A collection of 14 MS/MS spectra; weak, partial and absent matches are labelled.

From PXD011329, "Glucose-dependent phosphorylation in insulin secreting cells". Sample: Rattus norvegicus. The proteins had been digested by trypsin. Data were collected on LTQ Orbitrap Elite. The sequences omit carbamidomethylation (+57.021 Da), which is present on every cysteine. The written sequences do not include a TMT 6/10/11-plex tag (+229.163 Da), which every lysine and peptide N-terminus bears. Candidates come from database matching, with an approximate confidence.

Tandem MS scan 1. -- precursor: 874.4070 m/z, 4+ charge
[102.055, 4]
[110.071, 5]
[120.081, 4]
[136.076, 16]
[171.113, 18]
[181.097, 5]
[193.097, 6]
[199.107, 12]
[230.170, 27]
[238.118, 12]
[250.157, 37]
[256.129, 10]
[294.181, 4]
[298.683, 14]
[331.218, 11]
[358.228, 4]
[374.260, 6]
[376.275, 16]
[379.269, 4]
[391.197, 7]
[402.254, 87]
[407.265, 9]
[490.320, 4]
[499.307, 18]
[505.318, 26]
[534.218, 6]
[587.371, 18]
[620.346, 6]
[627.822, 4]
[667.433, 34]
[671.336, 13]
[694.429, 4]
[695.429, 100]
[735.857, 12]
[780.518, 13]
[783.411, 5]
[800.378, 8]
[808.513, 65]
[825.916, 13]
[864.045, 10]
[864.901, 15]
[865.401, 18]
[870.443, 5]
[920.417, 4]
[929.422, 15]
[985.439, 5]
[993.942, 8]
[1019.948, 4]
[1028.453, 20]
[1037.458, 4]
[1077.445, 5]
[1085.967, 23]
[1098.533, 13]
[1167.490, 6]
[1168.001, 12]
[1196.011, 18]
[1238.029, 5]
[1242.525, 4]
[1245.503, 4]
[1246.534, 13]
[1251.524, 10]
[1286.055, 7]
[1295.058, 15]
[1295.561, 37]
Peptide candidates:
- TAPPVLPTGYDS[Phospho]EEEEESRPMSYDEK, firm
Assignments:
376.275 y1
505.318 y2
620.346 y3
783.411 y4
870.443 y5
1098.533 y7
627.822 y8^2+
671.336 y9^2+
735.857 y10^2+
800.378 y11^2+
864.901 y12^2+
929.422 y13^2+
993.942 y14^2+
1077.445 y15^2+
331.218 b1
402.254 b2
499.307 b3
695.429 b5
808.513 b6
920.417 y13-H2O^2+
985.439 y14-NH3^2+
1028.453 y15-H3PO4^2+
1085.967 y16-H3PO4^2+
1167.490 y17-H3PO4^2+
1196.011 y18-H3PO4^2+
1246.534 y19-H3PO4^2+
1295.058 y20-H3PO4^2+
374.260 a2
667.433 a5
780.518 a6
171.113 internal PT-CO
181.097 internal PT-H2O
199.107 internal PT
238.118 internal PTG-H2O
256.129 internal PTG
294.181 internal PPV
407.265 internal PPVL
534.218 internal PTGYD
102.055 Imm-E
136.076 Imm-Y
230.170 whole tag
865.401 y12^2+ isotope
1168.001 y17-H3PO4^2+ isotope
1295.561 y20-H3PO4^2+ isotope

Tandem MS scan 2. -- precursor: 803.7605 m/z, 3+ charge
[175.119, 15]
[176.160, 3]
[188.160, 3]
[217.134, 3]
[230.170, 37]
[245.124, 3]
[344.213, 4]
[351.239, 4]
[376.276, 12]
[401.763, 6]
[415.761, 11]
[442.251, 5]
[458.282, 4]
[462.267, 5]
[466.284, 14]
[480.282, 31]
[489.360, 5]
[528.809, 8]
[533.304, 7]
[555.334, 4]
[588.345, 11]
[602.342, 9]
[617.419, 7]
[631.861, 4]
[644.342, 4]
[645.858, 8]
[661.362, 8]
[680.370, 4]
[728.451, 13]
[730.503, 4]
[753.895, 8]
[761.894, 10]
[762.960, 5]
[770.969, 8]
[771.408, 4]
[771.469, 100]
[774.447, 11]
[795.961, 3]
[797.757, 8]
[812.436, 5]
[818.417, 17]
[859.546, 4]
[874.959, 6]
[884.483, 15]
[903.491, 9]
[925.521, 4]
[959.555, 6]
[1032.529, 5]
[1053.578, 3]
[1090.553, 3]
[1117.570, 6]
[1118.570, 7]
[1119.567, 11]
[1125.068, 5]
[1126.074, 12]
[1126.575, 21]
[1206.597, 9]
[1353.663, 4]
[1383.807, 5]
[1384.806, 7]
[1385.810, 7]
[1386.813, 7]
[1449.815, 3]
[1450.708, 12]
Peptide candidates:
- NKEEPFSSEEIQASLSR, firm
Assignments:
175.119 y1
462.267 y4
533.304 y5
661.362 y6
774.447 y7
903.491 y8
1032.529 y9
1119.567 y10
1206.597 y11
1353.663 y12
1450.708 y13
344.213 b1
351.239 b2^2+
415.761 b3^2+
959.555 b4
480.282 b4^2+
528.809 b5^2+
602.342 b6^2+
645.858 b7^2+
753.895 b9^2+
818.417 b10^2+
874.959 b11^2+
245.124 y2-NH3
644.342 y6-NH3
680.370 b8-H2O^2+
797.757 precursor-H2O^3+
230.170 whole tag

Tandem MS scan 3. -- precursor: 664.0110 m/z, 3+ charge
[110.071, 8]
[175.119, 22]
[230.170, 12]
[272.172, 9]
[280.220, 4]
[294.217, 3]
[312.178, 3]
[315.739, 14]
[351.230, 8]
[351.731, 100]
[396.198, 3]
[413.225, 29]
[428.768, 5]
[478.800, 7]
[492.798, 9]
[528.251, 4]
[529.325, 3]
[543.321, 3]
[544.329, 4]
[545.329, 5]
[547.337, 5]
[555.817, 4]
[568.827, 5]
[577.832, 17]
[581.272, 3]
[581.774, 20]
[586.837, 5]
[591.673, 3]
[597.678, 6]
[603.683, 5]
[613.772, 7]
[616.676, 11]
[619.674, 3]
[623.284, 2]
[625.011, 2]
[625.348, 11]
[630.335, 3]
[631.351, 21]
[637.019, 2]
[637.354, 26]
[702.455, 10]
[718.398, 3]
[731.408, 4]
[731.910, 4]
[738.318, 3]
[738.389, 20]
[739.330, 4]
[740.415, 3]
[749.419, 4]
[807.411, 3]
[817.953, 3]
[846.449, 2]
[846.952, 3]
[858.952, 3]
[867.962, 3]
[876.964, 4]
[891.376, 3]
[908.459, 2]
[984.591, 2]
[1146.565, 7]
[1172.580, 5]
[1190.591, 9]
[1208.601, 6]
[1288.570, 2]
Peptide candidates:
- KDPGQTS[Phospho]PLDTHR, firm
Assignments:
175.119 y1
312.178 y2
413.225 y3
528.251 y4
738.389 y6
1288.570 y11
294.217 b1^2+
702.455 b2
351.731 b2^2+
428.768 b4^2+
984.591 b5
492.798 b5^2+
543.321 b6^2+
908.459 b12^2+
396.198 y3-NH3
807.411 y7-H3PO4
1190.591 y11-H3PO4
577.832 b7-H3PO4^2+
740.415 b10-H3PO4^2+
631.351 precursor-H3PO4^3+
110.071 Imm-H
230.170 whole tag

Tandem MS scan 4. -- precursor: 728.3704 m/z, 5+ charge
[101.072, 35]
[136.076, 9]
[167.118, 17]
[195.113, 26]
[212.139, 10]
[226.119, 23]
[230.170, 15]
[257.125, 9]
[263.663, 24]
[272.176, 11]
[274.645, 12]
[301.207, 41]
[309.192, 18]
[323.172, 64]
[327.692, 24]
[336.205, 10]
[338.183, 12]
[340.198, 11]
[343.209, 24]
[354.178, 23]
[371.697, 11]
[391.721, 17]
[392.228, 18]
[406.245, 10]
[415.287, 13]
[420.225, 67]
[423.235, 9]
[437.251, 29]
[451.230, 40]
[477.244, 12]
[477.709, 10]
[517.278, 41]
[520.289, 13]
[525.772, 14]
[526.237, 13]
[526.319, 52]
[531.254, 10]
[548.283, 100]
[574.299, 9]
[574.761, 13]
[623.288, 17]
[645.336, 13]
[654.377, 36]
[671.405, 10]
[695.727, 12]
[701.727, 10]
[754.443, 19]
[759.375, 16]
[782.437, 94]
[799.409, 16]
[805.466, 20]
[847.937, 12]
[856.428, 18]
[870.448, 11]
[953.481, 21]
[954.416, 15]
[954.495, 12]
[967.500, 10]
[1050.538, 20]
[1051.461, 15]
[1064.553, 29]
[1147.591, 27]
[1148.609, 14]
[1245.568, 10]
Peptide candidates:
- APQQQPPPQQPPPPQPPPQQPPPPPSYS[Phospho]PAR, fair
- APQQQPPPQQPPPPQPPPQQPPPPPS[Phospho]YSPAR, speculative
Too few site-determining ions to place the modification firmly.
Assignments, assuming the first:
343.209 y3
954.416 y8
477.709 y8^2+
1051.461 y9
526.237 y9^2+
574.761 y10^2+
1245.568 y11
623.288 y11^2+
301.207 b1
526.319 b3
654.377 b4
782.437 b5
759.375 y7-H3PO4
856.428 y8-H3PO4
953.481 y9-H3PO4
477.244 y9-H3PO4^2+
1050.538 y10-H3PO4
525.772 y10-H3PO4^2+
1147.591 y11-H3PO4
574.299 y11-H3PO4^2+
799.409 y15-H3PO4^2+
847.937 y16-H3PO4^2+
754.443 a5
323.172 internal QPP
354.178 internal PQQ
420.225 internal QPPP
451.230 internal QQPP
517.278 internal PPPPQ
548.283 internal PPPQQ
645.336 internal PPPQQP
101.072 Imm-Q
136.076 Imm-Y
230.170 whole tag

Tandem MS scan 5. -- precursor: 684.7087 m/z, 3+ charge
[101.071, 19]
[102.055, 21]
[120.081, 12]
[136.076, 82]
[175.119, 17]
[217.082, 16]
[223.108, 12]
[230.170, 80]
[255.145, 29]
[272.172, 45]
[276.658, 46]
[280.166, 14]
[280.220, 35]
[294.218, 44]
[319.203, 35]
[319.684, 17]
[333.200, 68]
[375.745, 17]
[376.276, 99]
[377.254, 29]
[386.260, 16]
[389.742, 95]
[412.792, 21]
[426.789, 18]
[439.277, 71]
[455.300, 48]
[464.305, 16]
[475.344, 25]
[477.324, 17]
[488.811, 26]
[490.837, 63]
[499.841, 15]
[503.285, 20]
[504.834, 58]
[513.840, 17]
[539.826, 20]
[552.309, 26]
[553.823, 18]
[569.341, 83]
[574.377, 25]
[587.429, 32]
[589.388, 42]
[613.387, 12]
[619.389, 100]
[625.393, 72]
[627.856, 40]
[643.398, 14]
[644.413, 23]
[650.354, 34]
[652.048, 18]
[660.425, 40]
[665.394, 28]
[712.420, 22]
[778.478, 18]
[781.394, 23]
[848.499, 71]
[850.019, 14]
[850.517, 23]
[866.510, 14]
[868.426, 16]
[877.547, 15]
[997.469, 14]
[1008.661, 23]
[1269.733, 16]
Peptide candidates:
- KPS[Phospho]VGVPLS[Phospho]PSLPR, firm
Assignments:
175.119 y1
272.172 y2
569.341 y5
587.429 b1
294.218 b1^2+
553.823 b6^2+
255.145 y2-NH3
552.309 y5-NH3
276.658 y5-NH3^2+
319.684 y6-H3PO4^2+
848.499 y8-H3PO4
377.254 b3-H3PO4^2+
426.789 b4-H3PO4^2+
455.300 b5-H3PO4^2+
1008.661 b6-H3PO4
504.834 b6-H3PO4^2+
652.048 precursor-H3PO4^3+
230.170 whole tag

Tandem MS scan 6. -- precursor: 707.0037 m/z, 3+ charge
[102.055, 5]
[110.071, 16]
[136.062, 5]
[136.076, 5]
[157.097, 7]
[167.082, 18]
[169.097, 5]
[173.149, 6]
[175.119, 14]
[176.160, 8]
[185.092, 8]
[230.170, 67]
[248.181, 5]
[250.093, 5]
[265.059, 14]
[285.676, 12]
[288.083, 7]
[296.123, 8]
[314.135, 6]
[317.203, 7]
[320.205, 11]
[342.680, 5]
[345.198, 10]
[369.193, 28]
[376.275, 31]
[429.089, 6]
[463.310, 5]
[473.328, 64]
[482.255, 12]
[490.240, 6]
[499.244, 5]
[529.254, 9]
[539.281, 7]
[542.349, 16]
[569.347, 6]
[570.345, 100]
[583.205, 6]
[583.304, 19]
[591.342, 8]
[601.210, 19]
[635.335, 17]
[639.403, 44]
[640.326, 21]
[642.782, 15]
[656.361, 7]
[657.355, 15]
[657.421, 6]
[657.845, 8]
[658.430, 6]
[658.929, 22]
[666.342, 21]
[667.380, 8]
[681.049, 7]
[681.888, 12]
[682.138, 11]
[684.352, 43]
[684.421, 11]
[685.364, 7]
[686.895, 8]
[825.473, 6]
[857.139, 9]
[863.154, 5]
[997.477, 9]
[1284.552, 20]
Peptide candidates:
- DHTTPSENGDVPS[Phospho]PK, good
Assignments:
376.275 y1
473.328 y2
640.326 y3
369.193 y4^2+
345.198 b1
482.255 b2
583.304 b3
684.352 b4
342.680 b4^2+
997.477 b7
499.244 b7^2+
542.349 y3-H3PO4
639.403 y4-H3PO4
320.205 y4-H3PO4^2+
666.342 b4-H2O
490.240 b7-H2O^2+
317.203 a1
656.361 a4
296.123 internal PSE-H2O
314.135 internal PSE
102.055 Imm-E
110.071 Imm-H
230.170 whole tag

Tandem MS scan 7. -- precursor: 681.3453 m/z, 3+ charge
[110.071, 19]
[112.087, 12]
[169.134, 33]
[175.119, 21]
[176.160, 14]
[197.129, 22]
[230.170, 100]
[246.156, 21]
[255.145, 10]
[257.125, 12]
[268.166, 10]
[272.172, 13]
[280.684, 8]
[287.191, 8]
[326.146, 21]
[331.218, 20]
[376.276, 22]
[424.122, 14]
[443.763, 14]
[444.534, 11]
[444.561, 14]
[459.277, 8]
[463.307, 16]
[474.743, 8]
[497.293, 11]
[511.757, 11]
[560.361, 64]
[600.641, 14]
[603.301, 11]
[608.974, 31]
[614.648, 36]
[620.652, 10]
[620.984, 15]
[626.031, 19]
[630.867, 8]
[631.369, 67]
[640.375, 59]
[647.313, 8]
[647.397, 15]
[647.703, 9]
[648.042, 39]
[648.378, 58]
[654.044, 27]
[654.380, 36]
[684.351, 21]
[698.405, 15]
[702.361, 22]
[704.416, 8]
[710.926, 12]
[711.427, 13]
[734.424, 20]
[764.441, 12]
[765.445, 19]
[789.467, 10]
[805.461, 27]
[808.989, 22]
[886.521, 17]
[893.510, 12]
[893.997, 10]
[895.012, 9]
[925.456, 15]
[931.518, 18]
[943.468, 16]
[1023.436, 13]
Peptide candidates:
- AASSSS[Phospho]PGSPVASSPSK, tentative
- AASSS[Phospho]SPGSPVASSPSK, speculative
- AASS[Phospho]SSPGSPVASSPSK, speculative
Too few site-determining ions to place the modification firmly.
Assignments, assuming the first:
376.276 y1
463.307 y2
560.361 y3
280.684 y3^2+
647.397 y4
734.424 y5
805.461 y6
459.277 b3
272.172 y3-NH3^2+
886.521 y7-H2O
443.763 y7-H2O^2+
702.361 b6-H3PO4
943.468 b9-H3PO4
1023.436 b9-H2O
268.166 internal PVA
230.170 whole tag

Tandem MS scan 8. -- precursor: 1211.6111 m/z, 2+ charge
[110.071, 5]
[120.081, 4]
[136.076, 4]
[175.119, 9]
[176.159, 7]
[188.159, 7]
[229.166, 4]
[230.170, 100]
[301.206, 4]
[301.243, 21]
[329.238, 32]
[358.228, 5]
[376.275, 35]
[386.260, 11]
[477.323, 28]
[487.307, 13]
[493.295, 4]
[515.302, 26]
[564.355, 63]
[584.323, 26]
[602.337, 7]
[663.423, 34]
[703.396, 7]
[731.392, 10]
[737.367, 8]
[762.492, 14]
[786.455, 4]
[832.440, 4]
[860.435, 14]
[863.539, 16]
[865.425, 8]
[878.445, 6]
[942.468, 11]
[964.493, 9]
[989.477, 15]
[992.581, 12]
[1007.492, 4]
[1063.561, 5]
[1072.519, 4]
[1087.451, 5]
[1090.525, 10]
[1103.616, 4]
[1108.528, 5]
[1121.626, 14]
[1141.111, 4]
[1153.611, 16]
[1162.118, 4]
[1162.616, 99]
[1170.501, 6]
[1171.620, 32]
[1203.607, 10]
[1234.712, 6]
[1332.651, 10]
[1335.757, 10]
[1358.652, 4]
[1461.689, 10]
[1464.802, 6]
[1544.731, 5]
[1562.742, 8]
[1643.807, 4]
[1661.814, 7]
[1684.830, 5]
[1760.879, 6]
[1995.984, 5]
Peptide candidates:
- VGES[Phospho]FEETLEETVVSTK, firm
Assignments:
376.275 y1
477.323 y2
564.355 y3
663.423 y4
762.492 y5
863.539 y6
992.581 y7
1121.626 y8
1234.712 y9
1335.757 y10
1464.802 y11
329.238 b1
386.260 b2
515.302 b3
1087.451 b7
1103.616 y8-H2O
1995.984 y16-H3PO4
584.323 b4-H3PO4
731.392 b5-H3PO4
860.435 b6-H3PO4
989.477 b7-H3PO4
1090.525 b8-H3PO4
1170.501 b8-H2O
1203.607 b9-H3PO4
1332.651 b10-H3PO4
1461.689 b11-H3PO4
1562.742 b12-H3PO4
1661.814 b13-H3PO4
1760.879 b14-H3PO4
301.243 a1
487.307 a3
1162.616 precursor-H3PO4^2+
120.081 Imm-F
230.170 whole tag

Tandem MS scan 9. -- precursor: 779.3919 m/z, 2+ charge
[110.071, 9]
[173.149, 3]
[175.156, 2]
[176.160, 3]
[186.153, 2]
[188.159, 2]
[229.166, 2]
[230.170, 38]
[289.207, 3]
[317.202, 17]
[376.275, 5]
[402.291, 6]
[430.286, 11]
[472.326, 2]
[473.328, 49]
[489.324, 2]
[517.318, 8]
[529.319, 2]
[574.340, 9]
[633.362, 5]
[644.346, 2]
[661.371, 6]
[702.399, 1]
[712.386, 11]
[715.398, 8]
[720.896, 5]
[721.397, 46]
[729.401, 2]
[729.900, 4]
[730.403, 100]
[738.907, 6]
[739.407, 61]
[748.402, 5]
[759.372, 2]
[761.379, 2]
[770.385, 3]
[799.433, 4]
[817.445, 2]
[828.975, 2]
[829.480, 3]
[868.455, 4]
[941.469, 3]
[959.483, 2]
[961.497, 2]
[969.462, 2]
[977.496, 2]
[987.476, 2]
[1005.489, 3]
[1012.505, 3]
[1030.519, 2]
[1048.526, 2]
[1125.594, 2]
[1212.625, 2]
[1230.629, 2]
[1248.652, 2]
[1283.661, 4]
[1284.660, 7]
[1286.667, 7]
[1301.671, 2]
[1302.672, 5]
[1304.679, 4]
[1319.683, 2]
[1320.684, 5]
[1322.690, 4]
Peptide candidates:
- SLSGSS[Phospho]PCPK, firm
Assignments:
376.275 y1
473.328 y2
633.362 y3
317.202 b1
430.286 b2
517.318 b3
574.340 b4
661.371 b5
799.433 y5-H3PO4
1030.519 y8-H3PO4
987.476 b8-H3PO4
289.207 a1
402.291 a2
489.324 a3
770.385 precursor-H2O^2+
230.170 whole tag

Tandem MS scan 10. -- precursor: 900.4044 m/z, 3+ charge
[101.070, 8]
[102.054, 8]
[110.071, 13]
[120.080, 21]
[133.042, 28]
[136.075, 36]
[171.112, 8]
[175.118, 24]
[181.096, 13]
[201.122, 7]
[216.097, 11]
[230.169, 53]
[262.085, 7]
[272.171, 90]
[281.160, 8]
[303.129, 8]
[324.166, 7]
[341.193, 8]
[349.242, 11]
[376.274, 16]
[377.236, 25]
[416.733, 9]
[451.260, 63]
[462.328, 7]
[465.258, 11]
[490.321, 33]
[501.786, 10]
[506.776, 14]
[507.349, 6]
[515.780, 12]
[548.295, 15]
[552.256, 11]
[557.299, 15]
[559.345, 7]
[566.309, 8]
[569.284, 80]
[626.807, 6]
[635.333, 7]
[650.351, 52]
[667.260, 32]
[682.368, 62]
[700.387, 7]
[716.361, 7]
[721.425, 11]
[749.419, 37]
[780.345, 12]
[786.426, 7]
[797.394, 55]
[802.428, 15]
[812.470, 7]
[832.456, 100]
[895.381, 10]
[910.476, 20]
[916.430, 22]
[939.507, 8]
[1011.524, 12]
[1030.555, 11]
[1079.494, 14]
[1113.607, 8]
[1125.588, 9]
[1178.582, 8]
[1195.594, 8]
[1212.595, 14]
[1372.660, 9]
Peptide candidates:
- FICVT[Phospho]PTTCSNTIDLPMS[Phospho]PR, firm
Assignments:
175.118 y1
272.171 y2
667.260 y5
780.345 y6
377.236 b1
490.321 b2
650.351 b3
749.419 b4
341.193 y3-H3PO4
569.284 y5-H3PO4
682.368 y6-H3PO4
797.394 y7-H3PO4
910.476 y8-H3PO4
1011.524 y9-H3PO4
1212.595 y11-H3PO4
832.456 b5-H3PO4
1030.555 b7-H3PO4
349.242 a1
462.328 a2
721.425 a4
216.097 internal NT
262.085 internal TC
303.129 internal SNT
120.080 Imm-F
133.042 Imm-C(cam)
230.169 whole tag

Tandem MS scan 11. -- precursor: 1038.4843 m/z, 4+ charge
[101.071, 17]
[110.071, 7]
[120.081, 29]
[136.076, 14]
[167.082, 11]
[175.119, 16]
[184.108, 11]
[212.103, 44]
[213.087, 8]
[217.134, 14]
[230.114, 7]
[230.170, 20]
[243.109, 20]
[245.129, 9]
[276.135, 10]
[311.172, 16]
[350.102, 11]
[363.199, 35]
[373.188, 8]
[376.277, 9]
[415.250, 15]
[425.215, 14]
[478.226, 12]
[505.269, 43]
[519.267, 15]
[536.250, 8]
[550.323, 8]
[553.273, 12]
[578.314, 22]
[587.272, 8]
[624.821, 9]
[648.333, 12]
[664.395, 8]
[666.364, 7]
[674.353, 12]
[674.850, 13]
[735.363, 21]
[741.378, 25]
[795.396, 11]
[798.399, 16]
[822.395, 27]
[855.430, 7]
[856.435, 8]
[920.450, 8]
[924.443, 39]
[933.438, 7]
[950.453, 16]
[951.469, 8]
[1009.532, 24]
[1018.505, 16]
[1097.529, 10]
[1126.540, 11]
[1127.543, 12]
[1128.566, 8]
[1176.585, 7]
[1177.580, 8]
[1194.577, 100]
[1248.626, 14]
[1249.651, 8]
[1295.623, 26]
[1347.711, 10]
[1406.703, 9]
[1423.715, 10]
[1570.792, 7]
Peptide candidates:
- GQYYGGS[Phospho]LPNVNQIGSSSM[Oxidation]DLSFQTPFQSSGLDTSR, firm
Assignments:
175.119 y1
363.199 y3
478.226 y4
648.333 y6
735.363 y7
822.395 y8
950.453 y9
1097.529 y10
1194.577 y11
1295.623 y12
415.250 b2
578.314 b3
741.378 b4
798.399 b5
924.443 b7-H3PO4
1248.626 b10-H3PO4
550.323 a3
184.108 internal PN-CO
212.103 internal PN
217.134 internal PF-CO
230.114 internal QT
243.109 internal NQ
245.129 internal PF
276.135 internal FQ
311.172 internal PNV
350.102 internal SM[Oxidation]D
373.188 internal PFQ
425.215 internal PNVN
553.273 internal PNVNQ
101.071 Imm-Q
120.081 Imm-F
136.076 Imm-Y
230.170 whole tag

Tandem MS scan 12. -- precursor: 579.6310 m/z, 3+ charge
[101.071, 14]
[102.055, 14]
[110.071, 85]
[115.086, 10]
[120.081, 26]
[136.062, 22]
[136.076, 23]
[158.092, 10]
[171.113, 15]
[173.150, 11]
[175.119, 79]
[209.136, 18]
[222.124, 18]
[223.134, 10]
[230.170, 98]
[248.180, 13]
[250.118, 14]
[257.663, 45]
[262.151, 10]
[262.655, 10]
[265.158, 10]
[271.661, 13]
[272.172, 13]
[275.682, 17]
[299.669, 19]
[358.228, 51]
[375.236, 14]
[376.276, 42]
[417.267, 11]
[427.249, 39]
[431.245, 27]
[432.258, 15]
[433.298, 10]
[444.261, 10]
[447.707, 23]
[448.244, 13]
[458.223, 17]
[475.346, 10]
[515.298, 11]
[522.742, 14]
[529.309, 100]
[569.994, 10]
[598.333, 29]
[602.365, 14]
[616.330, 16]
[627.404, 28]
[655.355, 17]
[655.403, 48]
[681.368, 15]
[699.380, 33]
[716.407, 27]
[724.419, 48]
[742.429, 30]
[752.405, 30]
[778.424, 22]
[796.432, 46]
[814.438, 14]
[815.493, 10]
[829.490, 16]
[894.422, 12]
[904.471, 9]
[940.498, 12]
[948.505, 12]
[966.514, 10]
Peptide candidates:
- QSPISTPTS[Phospho]PGSLR, good
Assignments:
175.119 y1
375.236 y3
432.258 y4
529.309 y5
265.158 y5^2+
447.707 y8^2+
358.228 b1
655.403 b4
742.429 b5
158.092 y1-NH3
598.333 y6-H3PO4
299.669 y6-H3PO4^2+
699.380 y7-H3PO4
796.432 y8-H3PO4
427.249 b2-H2O
724.419 b5-H2O
417.267 a2
627.404 a4
101.071 Imm-Q
230.170 whole tag

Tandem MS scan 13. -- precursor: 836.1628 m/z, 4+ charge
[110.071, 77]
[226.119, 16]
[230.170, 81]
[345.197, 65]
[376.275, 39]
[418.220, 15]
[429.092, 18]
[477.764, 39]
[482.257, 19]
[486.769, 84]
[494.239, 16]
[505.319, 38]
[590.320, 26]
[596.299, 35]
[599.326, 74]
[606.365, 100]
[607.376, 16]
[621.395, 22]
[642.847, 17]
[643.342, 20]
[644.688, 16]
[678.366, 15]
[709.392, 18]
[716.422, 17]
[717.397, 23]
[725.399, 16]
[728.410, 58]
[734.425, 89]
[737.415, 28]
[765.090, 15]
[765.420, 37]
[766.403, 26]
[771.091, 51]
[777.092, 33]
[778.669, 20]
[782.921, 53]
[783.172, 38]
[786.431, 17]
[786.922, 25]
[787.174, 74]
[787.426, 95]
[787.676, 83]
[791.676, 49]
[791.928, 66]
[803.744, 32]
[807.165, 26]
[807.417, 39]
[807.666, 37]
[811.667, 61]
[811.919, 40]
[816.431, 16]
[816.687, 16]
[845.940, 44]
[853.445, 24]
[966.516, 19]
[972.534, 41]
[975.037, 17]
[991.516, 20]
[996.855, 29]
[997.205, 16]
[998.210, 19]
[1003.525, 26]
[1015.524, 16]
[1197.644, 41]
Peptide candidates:
- DHNLGS[Phospho]PPKS[Phospho]PTHASPQHTQTEK, fair
- DHNLGS[Phospho]PPKSPTHAS[Phospho]PQHTQTEK, speculative
- DHNLGSPPKS[Phospho]PTHAS[Phospho]PQHTQTEK, speculative
- DHNLGS[Phospho]PPKSPT[Phospho]HASPQHTQTEK, speculative
Too few site-determining ions to place the modification firmly.
Assignments, assuming the first:
376.275 y1
505.319 y2
606.365 y3
734.425 y4
972.534 y6
486.769 y6^2+
1197.644 y8
599.326 y8^2+
642.847 y9^2+
678.366 y10^2+
845.940 y13^2+
803.744 y17^3+
345.197 b1
482.257 b2
596.299 b3
766.403 b5
716.422 y4-H2O
717.397 y4-NH3
477.764 y6-H2O^2+
590.320 y8-H2O^2+
418.220 b6-H3PO4^2+
811.667 precursor-H3PO4^4+
226.119 internal PQ
494.239 internal PTHAS
110.071 Imm-H
230.170 whole tag
811.919 precursor-H3PO4^4+ isotope

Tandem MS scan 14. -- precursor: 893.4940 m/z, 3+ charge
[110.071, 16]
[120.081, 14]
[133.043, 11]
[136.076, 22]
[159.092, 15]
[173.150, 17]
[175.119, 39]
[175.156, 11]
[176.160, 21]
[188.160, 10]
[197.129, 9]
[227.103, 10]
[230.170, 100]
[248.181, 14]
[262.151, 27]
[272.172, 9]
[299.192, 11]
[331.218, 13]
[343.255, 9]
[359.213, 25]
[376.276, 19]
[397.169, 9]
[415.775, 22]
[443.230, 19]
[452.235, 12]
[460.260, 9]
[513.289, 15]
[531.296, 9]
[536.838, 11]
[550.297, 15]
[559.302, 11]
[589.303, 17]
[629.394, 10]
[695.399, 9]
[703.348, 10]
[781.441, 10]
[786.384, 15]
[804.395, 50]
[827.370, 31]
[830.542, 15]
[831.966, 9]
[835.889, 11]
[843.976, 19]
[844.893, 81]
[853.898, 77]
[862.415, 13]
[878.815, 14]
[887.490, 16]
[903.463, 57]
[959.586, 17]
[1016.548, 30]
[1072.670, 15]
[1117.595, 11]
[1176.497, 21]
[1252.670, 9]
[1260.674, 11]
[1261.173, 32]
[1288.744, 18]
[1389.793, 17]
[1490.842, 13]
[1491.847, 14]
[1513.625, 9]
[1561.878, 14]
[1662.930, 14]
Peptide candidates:
- ETEGGTVLTATTSELEAINKR, firm
Assignments:
175.119 y1
830.542 y5
415.775 y5^2+
959.586 y6
1072.670 y7
536.838 y7^2+
1288.744 y9
1389.793 y10
695.399 y10^2+
1490.842 y11
1561.878 y12
781.441 y12^2+
1662.930 y13
831.966 y13^2+
359.213 b1
460.260 b2
589.303 b3
703.348 b5
804.395 b6
903.463 b7
1016.548 b8
1117.595 b9
1252.670 b20^2+
629.394 y3-NH3
786.384 b6-H2O
331.218 a1
887.490 precursor-H2O^3+
230.170 whole tag
1491.847 y11 isotope